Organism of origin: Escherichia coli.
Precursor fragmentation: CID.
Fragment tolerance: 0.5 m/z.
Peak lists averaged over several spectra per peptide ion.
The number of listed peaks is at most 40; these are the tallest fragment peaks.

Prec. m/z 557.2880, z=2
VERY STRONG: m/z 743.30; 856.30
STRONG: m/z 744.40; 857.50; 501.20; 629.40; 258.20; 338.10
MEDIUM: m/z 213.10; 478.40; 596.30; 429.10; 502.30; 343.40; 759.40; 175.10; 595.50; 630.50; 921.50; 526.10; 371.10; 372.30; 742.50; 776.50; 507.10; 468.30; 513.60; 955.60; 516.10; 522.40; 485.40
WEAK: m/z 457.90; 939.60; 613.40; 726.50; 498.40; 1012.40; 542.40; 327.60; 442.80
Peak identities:
175.10: y1
338.10: y2
501.20: y3
629.40: y4
743.30: y5
856.30: y6
429.10: y6(2+)
955.60: y7
478.40: y7(2+)
1012.40: y8
258.20: b3
371.10: b4
485.40: b5
613.40: b6
776.50: b7
939.60: b8
468.30: b5-17
596.30: b6-17
759.40: b7-17
921.50: b8-18
502.30: y3 isotope
630.50: y4 isotope
744.40: y5 isotope
Possible peptides:
1) TGVINQYYR, probability 99%
Chemical formula: C50H76N14O15
Calculated mass: 1112.5615 Da
Cleavages seen: 8 of 8
From protein: Protein SanA (sanA, P0AFY2)
Taxon: Escherichia coli
Stretches of unproven order: none